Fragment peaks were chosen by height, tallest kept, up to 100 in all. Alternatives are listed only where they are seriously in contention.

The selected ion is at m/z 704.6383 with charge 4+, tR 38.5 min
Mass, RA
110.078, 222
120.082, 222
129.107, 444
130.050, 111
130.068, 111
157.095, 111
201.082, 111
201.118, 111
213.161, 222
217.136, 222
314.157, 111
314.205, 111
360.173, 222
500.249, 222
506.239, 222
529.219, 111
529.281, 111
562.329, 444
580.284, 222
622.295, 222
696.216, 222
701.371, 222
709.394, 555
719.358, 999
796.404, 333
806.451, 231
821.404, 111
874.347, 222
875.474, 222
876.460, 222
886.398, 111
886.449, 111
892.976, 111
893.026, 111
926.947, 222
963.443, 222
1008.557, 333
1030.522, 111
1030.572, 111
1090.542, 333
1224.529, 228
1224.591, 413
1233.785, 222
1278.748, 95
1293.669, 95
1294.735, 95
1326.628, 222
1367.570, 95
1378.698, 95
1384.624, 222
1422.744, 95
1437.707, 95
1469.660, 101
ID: VITLKQPIGVVGLLC[Carbamidomethyl]PFNFPSAMGTR
Match probability: 0.60
Close rivals: none
Observed mass: 2814.524 Da
Peak annotations: 120.082 is imm F, 213.161 is b2, 314.205 is b3, 360.173 is y7 2+, 622.295 is y6, 719.358 is y7, 963.443 is y9-NH3, 1224.591 is y11, 1293.669 is y24-NH3 2+, 1367.570 is y12-NH3, 1384.624 is y12

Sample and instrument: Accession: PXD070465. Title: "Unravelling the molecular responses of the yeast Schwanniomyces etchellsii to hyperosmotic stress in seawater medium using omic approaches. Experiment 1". The sample: organism: Schwanniomyces etchellsii; strain: CECT 11406; material: yeast cells. The peptides come from proteins digested with trypsin. Acquisition was done on TripleTOF 6600+.